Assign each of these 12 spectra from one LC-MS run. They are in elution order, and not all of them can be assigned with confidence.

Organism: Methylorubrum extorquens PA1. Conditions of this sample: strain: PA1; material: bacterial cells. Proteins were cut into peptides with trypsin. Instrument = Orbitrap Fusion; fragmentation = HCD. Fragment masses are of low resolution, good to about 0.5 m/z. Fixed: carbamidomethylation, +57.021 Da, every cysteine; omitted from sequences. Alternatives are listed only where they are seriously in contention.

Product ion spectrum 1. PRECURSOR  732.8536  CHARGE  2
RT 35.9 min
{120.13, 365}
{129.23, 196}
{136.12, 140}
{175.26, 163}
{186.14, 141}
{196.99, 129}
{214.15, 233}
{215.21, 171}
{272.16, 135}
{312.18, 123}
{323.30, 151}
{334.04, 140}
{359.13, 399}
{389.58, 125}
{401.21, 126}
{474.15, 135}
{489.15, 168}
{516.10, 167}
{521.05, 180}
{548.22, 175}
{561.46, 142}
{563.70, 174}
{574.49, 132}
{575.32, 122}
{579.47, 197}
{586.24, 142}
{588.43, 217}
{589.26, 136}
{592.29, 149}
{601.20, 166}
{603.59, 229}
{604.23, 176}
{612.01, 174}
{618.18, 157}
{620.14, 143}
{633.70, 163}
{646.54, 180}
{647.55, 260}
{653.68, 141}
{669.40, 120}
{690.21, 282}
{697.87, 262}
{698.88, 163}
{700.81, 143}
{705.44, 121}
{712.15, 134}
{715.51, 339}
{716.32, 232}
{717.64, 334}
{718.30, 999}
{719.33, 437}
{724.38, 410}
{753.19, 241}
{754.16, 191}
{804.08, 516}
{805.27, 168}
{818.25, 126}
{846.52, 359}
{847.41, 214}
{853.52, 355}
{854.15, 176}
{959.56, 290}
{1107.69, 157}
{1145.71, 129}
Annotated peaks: 718.30 [y6] | 719.33 [y6 13C] | 359.13 [y3] | 120.13 [F immonium] | 846.52 [y7] | 959.56 [y8] | 847.41 [y7 13C] | 516.10 [y9++] | 175.26 [y1] | 586.24 [y5-NH3] | 272.16 [y2] | 474.15 [y4] | 1145.71 [y10]
Call: ATFDALKN[+0.9840]EDSPR
Confidence: 90%

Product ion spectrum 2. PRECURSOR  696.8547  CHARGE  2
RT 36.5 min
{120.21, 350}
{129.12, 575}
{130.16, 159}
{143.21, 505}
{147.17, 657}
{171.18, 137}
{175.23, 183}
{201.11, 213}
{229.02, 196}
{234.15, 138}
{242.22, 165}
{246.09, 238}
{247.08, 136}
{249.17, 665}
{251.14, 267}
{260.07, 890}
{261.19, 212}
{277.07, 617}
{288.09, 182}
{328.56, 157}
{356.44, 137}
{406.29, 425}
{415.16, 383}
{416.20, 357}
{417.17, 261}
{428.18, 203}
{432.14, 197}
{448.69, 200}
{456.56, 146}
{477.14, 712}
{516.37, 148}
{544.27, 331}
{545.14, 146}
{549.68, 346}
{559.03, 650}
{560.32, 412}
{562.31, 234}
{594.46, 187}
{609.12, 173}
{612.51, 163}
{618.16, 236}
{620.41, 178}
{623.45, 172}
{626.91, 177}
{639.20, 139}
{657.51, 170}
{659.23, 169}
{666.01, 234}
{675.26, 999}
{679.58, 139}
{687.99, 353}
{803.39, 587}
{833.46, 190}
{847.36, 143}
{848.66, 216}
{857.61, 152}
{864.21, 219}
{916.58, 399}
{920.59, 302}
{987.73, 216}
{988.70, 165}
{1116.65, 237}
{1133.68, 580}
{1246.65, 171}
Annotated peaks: 675.26 [y7] | 260.07 [y2] | 477.14 [b4] | 249.17 [a2] | 147.17 [y1] | 559.03 [y11++] | 277.07 [b2] | 803.39 [y8] | 1133.68 [b11] | 129.12 [y1-H2O] | 406.29 [b3] | 560.32 [y6] | 916.58 [y9] | 687.99 [prec-H2O++] | 1116.65 [y11] | 562.31 [a5] | 987.73 [y10] | 432.14 [y4] | 833.46 [b7] | 623.45 [y12++] | 1246.65 [b12] | 988.70 [y10 13C] | 242.22 [y2-H2O]
Call: FEEALKN[+0.9840]GAGDLK
Confidence: 99%

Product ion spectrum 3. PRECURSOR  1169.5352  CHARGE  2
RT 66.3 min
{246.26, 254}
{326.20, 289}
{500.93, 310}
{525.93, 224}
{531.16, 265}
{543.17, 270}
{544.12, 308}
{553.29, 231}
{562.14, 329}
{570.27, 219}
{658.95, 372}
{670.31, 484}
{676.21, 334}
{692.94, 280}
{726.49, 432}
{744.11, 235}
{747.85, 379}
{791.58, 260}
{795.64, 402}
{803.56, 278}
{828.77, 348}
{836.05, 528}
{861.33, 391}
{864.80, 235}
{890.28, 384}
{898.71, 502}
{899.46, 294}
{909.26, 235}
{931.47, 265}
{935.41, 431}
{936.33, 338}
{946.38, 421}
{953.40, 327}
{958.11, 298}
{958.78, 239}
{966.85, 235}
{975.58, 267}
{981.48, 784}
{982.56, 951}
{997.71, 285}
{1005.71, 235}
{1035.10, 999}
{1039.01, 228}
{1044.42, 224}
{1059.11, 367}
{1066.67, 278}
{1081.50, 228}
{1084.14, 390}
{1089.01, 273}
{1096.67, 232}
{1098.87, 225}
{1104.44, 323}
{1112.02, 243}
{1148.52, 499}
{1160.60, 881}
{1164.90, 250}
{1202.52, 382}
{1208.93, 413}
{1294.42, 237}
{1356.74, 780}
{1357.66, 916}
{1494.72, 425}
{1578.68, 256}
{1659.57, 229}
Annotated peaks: 981.48 [b9] | 1356.74 [y12] | 946.38 [b17++ or y16-H2O++] | 1084.14 [y19++] | 953.40 [a9] | 543.17 [y5 or b6] | 246.26 [y2] | 1096.67 [y10]
Call: LGVTGDWDHPYSTMAYPAEAR at M+1
Confidence: 50%

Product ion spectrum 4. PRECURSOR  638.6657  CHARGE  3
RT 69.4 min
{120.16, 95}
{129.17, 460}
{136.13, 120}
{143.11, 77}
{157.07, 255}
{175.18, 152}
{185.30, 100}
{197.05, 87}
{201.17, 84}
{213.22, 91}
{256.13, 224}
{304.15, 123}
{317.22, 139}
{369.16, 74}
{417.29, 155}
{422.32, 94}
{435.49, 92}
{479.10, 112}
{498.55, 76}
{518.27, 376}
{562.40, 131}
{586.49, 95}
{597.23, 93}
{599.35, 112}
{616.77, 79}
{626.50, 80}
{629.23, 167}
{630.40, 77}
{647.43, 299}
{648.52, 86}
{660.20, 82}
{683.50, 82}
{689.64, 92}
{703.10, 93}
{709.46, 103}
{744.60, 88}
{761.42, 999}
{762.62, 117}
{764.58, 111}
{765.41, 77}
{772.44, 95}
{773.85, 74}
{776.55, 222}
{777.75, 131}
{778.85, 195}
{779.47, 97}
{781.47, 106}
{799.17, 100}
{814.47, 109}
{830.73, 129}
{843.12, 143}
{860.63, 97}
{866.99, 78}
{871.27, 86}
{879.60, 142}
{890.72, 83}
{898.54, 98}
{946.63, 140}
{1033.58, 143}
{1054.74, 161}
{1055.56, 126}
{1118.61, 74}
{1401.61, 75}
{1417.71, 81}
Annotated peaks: 761.42 [y6] | 129.17 [a1] | 518.27 [y4] | 647.43 [y5] | 157.07 [b1] | 256.13 [b2] | 1054.74 [b9] | 417.29 [y3] | 175.18 [y1] | 879.60 [y15++] | 1055.56 [b9 13C] | 304.15 [y2] | 764.58 [y13-H2O++] | 709.46 [y12++] | 860.63 [y7] | 779.47 [b7-NH3] | 648.52 [y5 13C] | 1417.71 [y12] | 369.16 [b3] | 773.85 [y13++] | 1118.61 [y9]
Call: [+43.0058]-LVLKPSDEEVNETLER
Confidence: 90%

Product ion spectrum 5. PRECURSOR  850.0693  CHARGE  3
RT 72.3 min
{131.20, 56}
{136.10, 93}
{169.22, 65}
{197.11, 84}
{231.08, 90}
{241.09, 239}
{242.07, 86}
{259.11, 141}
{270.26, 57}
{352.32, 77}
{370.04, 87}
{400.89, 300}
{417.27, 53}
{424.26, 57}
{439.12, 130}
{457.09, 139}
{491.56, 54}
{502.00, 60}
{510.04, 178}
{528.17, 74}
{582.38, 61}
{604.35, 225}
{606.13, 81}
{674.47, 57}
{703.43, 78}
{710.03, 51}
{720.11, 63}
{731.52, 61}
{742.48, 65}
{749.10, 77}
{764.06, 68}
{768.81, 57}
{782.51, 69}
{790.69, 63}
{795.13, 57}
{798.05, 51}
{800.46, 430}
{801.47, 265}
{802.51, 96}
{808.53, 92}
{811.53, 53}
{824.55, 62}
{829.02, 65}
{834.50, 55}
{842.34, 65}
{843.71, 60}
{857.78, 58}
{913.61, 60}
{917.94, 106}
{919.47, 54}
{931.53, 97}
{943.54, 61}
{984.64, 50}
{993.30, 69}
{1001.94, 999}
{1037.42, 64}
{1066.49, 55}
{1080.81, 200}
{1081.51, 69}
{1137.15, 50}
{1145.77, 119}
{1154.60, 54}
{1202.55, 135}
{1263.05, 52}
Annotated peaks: 1001.94 [y19++] | 800.46 [y8] | 400.89 [y8++] | 801.47 [y8 13C] | 241.09 [b2-H2O] | 604.35 [y6] | 1080.81 [y21++] | 259.11 [b2] | 457.09 [b4-H2O] | 917.94 [y17++] | 136.10 [Y immonium] | 231.08 [a2] | 370.04 [b3-H2O] | 606.13 [y17-H2O+++] | 352.32 [y7++] | 528.17 [b5-H2O] | 913.61 [y9] | 984.64 [y10]
Call: EEESAPAFEHYDASALPVLTGEGK at M+1
Confidence: 99%

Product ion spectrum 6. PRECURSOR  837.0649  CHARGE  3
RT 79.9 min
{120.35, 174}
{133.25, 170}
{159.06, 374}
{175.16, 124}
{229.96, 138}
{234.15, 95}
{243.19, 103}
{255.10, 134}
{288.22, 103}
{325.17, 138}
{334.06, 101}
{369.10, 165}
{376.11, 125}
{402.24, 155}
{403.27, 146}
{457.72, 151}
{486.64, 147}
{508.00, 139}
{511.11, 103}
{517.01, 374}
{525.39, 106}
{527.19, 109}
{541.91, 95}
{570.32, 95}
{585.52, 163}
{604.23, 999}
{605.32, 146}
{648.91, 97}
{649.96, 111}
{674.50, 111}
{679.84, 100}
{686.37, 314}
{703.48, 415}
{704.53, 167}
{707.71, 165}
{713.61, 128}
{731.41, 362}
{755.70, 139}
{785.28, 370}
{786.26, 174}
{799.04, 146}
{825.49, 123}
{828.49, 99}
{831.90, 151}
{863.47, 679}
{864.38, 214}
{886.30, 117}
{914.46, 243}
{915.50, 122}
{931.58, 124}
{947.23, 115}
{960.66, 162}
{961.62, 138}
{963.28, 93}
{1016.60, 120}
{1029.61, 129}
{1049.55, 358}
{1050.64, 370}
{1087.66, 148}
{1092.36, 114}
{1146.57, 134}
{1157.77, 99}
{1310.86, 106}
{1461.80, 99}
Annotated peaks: 604.23 [y5] | 863.47 [y7] | 703.48 [y6] | 517.01 [y4] | 159.06 [W immonium] | 785.28 [b7] | 1049.55 [y8] | 686.37 [b6] | 914.46 [b8] | 864.38 [y7 13C] | 786.26 [b7 13C] | 704.53 [y6 13C] | 402.24 [y3] | 457.72 [b8++] | 605.32 [y5 13C] | 1029.61 [b9] | 175.16 [y1] | 915.50 [b8 13C] | 525.39 [y8++] | 288.22 [y2] | 963.28 [y16++]
Call: IREDATVEN[+0.9840]GLNFWCVSDNLR
Confidence: 95%

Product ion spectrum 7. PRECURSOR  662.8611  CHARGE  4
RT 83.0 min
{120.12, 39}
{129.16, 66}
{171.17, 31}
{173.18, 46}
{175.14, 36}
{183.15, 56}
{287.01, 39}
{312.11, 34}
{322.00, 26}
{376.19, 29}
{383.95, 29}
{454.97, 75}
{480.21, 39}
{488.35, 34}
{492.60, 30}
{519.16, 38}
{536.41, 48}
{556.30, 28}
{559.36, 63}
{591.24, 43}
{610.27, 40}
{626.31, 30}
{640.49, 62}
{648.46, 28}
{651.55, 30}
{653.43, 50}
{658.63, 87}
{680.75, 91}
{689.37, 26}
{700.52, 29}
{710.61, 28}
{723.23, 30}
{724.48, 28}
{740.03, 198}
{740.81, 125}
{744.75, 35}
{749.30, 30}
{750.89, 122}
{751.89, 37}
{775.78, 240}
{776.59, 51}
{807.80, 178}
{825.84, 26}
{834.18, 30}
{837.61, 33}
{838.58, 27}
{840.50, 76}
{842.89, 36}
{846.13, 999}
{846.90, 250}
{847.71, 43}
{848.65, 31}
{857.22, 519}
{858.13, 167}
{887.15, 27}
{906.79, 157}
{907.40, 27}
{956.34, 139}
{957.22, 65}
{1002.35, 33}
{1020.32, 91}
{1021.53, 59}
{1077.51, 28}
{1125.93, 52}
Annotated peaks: 846.13 [y22+++ or y7] | 857.22 [y14++] | 775.78 [y13++] | 740.03 [y12++] | 807.80 [y21+++] | 906.79 [y15++] | 956.34 [y16++] | 750.89 [y19+++] | 1020.32 [y17++] | 680.75 [y17+++] | 559.36 [y5] | 610.27 [b6] | 480.21 [b5-NH3] | 175.14 [y1]
Call: IN[+0.9840]GNPIKVVYAYSRPEWTALVTR
Confidence: 80%
Lower-ranked matches: INGN[+0.9840]PIKVVYAYSRPEWTALVTR - 5%
The site of the modification is ambiguous.

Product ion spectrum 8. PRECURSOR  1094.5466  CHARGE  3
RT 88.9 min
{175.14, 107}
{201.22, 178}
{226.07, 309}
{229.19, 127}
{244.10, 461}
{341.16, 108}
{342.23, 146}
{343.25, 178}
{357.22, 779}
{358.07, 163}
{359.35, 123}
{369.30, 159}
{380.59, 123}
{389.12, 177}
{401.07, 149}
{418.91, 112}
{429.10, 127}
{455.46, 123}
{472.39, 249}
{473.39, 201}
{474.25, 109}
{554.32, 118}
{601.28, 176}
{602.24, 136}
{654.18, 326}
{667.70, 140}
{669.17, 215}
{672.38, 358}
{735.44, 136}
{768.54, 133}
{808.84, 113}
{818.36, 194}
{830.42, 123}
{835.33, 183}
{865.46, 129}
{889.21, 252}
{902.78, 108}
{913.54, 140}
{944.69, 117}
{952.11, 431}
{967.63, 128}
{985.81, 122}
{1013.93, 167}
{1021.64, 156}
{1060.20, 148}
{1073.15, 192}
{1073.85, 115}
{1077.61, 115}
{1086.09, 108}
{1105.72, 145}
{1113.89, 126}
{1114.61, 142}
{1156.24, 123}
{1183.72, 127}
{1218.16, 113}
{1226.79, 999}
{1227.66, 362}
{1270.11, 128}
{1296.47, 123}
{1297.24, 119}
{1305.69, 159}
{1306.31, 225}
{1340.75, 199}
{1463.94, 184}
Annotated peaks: 1226.79 [y22++] | 357.22 [b3] | 244.10 [b2] | 672.38 [b6] | 226.07 [b2-H2O] | 472.39 [b4] | 1340.75 [y12] | 818.36 [y22+++] | 389.12 [y3] | 601.28 [b5] | 358.07 [b3 13C] | 1305.69 [y24++] | 1021.64 [y18++] | 830.42 [b8] | 175.14 [y1]
Call: [+43.0058]-SILDEAGTPQGQTQQTDKPVNADNLLDTLR
Confidence: 40%

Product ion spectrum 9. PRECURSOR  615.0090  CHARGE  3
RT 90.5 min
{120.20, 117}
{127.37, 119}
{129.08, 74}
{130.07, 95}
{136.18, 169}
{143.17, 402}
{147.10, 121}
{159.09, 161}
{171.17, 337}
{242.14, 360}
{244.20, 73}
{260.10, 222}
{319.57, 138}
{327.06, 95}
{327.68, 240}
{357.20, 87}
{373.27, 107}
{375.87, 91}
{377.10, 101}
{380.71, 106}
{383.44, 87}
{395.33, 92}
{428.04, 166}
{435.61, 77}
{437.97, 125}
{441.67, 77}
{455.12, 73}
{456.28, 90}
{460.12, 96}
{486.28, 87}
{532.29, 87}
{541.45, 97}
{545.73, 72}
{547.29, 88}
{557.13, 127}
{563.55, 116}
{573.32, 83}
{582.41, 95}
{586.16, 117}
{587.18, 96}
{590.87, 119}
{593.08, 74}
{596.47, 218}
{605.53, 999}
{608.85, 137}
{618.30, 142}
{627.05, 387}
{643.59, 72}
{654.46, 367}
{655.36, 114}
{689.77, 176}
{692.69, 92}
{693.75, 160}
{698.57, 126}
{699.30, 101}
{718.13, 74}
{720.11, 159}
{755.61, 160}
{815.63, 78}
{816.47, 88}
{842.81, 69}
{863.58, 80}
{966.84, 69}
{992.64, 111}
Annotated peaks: 143.17 [a2] | 627.05 [y12++] | 654.46 [y6] | 242.14 [b3] | 171.17 [b2] | 327.68 [y6++] | 260.10 [y2] | 136.18 [Y immonium] | 159.09 [W immonium] | 755.61 [y7] | 720.11 [y13++] | 147.10 [y1] | 655.36 [y6 13C] | 373.27 [y3] | 130.07 [y1-NH3] | 486.28 [y4] | 573.32 [b5-H2O] | 129.08 [y1-H2O]
Call: GLAYWPGDGK[+43.0058]TPALILK
Confidence: 90%

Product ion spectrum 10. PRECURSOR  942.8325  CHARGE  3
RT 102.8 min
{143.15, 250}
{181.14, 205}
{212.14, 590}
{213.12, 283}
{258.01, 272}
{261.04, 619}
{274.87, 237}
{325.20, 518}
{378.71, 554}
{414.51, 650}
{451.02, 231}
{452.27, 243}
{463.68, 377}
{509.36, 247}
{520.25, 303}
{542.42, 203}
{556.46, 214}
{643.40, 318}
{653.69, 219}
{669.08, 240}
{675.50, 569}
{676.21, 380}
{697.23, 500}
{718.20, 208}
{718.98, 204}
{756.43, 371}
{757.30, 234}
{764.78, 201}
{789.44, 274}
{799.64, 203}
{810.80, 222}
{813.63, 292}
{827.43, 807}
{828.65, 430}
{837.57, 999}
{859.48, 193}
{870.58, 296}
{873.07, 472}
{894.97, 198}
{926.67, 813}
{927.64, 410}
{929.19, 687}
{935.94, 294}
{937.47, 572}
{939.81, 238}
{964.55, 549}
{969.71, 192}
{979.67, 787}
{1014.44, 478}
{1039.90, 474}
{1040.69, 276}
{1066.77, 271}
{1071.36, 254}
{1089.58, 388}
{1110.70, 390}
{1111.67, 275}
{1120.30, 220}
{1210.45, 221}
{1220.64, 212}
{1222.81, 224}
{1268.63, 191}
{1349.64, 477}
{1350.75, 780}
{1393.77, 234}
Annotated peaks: 837.57 [b16-H2O++] | 926.67 [b9] | 827.43 [b8] | 414.51 [b8++] | 261.04 [y2] | 378.71 [b7++] | 964.55 [y8] | 927.64 [b9 13C] | 1110.70 [b11] | 463.68 [b9++] | 756.43 [b7] | 643.40 [b6] | 520.25 [b10++] | 1111.67 [b11 13C] | 757.30 [b7 13C] | 810.80 [y13++] | 1210.45 [b22++] | 718.20 [b14++]
Call: HGFTSLLAVIAPNLPCK[+43.0058]PNTLMFNK
Confidence: 25%
Lower-ranked matches: HGFTSLLAVIAPNLPCKPNTLMFNK[+43.0058] - 10%
The site of the modification is ambiguous.

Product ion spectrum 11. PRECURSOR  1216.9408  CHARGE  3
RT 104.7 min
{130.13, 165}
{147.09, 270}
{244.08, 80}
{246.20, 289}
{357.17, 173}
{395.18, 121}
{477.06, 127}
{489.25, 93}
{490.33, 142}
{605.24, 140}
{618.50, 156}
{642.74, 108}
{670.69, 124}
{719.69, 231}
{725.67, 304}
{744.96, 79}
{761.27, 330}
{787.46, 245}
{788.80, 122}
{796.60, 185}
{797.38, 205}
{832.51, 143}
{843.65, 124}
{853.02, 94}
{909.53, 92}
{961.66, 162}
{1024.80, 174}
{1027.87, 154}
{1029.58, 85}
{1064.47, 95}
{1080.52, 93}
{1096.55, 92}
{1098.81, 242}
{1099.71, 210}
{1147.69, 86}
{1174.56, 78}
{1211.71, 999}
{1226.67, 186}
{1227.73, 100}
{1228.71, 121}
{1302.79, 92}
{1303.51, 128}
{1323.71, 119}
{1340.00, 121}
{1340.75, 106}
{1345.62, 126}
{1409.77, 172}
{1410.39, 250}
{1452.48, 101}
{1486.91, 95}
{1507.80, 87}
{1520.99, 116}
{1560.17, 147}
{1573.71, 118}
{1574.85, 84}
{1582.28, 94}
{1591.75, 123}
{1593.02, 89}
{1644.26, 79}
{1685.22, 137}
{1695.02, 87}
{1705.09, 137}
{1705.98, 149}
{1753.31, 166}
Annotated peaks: 761.27 [b15++] | 725.67 [b14++] | 246.20 [y2] | 147.09 [y1] | 787.46 [y14++ or b16-H2O++] | 1226.67 [y11] | 796.60 [b16++] | 357.17 [b4] | 130.13 [y1-NH3] | 961.66 [y9] | 618.50 [y6] | 832.51 [y8] | 670.69 [y12++] | 1591.75 [b16] | 1573.71 [y14 or b16-H2O] | 1227.73 [y11 13C] | 1486.91 [y13] | 853.02 [b17++] | 1080.52 [y10-H2O] | 489.25 [y5] | 909.53 [b18++] | 1302.79 [b13] | 1029.58 [y18++ or b20-H2O++] | 244.08 [b3] | 1174.56 [y21++]
Call: [+27.9949]-SAGLNVSSSAREDFAALLEESFLQHEITEGSVVK
Confidence: 80%

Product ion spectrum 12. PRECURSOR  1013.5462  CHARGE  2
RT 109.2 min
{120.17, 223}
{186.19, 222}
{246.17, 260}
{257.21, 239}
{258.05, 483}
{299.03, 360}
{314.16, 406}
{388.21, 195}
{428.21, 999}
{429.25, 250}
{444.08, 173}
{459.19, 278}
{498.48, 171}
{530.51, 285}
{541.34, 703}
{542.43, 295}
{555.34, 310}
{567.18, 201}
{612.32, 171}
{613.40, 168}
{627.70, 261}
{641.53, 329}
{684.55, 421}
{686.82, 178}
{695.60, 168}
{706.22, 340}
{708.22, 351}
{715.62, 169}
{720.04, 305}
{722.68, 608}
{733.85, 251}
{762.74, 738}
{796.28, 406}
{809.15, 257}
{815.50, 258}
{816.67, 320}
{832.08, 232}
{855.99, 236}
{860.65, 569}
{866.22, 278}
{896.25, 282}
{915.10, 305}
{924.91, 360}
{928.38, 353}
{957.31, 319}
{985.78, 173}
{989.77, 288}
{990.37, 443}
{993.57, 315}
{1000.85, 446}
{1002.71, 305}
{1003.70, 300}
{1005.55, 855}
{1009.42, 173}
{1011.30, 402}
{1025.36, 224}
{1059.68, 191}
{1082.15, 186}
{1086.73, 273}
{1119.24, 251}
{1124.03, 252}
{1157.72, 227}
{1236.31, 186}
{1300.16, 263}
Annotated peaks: 428.21 [b4] | 541.34 [b5] | 299.03 [b3] | 928.38 [y9] | 708.22 [y14++] | 542.43 [b5 13C] | 530.51 [y5] | 459.19 [y4] | 1086.73 [y11] | 815.50 [y8] | 429.25 [b4 13C] | 1157.72 [y12] | 186.19 [b2] | 388.21 [y3] | 612.32 [b6]
Call: [+43.0058]-AALELAEQAGTLGDLAALQK
Confidence: 90%